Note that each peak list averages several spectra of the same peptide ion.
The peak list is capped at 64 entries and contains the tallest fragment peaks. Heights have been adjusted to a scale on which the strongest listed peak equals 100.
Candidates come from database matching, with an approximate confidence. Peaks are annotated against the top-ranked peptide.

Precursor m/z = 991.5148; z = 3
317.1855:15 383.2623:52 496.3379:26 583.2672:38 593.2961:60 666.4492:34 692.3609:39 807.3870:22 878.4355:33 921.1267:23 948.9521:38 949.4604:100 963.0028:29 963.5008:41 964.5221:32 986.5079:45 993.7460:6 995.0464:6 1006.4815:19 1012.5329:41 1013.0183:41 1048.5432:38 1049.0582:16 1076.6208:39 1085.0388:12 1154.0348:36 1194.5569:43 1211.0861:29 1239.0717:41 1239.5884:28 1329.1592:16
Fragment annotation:
317.1855,y3 +AAR
692.3609,y6 +FID
807.3870,y7 +D
878.4355,y8 +A
949.4604,y9 +A
1048.5432,y10 +V
593.2961,y11^2 +H
948.9521,y18^2
1154.0348,y21^2 +C[Carbamidomethyl]HL
1239.0717,y23^2 +GI
383.2623,b4
496.3379,b5 +I
666.4492,b7 +GI
963.5008,b9 +C[Carbamidomethyl]H
1076.6208,b10 +L
963.0028,b18^2
1012.5329,b19^2 +V
1013.0183,b19^2 isotope
1239.5884,y23^2 isotope
Shortlist:
* VLAVIGIC[Carbamidomethyl]HLPSSPDLDHVAADFIDAAR (good)
Chemical formula: C132H210N36O40S; Backbone bonds with an ion: 12 of 27

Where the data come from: The sample originates from Zea mays. Fragmentation | CID.